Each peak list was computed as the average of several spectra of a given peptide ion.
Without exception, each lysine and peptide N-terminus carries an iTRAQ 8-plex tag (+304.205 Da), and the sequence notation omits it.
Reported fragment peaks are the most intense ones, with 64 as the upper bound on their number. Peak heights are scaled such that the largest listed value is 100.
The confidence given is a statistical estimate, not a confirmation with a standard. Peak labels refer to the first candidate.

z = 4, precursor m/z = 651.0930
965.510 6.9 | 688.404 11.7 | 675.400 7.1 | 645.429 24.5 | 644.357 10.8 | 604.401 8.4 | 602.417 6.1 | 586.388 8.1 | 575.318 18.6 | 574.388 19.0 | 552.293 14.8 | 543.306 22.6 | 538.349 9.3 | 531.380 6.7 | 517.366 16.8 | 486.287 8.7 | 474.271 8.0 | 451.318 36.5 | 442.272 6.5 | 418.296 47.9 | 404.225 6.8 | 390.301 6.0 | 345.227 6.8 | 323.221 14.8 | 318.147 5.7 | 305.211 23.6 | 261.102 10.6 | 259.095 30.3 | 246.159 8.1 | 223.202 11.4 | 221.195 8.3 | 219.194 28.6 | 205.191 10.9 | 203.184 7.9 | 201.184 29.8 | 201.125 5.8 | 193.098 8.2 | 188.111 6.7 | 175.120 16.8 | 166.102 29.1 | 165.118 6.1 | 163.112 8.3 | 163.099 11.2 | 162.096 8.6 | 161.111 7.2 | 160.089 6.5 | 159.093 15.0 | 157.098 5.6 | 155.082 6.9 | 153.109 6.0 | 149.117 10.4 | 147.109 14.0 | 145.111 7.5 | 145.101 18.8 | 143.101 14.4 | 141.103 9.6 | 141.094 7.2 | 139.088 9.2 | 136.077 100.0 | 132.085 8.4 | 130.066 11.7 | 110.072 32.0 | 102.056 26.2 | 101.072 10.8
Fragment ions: 175.120 y1 +R; 345.227 y3 +AV; 474.271 y4 +E; 575.318 y5 +T; 688.404 y6 +L; 965.510 y9 +GGY; 418.296 b1 +L; 517.366 b2 +V; 574.388 b3 +G; 645.429 b4 +A; 390.301 a1; 318.147 internal PGY; 102.056 Imm-E; 136.077 Imm-Y; 305.211 whole tag
Sequence: LVGAPPGYVGYEEGGYLTEAVR
ID confidence: probable
Modifications: only the fixed ones; Chemical formula: C112[13C]7H181N28[15N]O36; Intensity explained: 36%; Order not shown by the fragments: P5-E13, G14-Y16, A20-V21

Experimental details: Derived from Escherichia coli. Ions fragmented via HCD.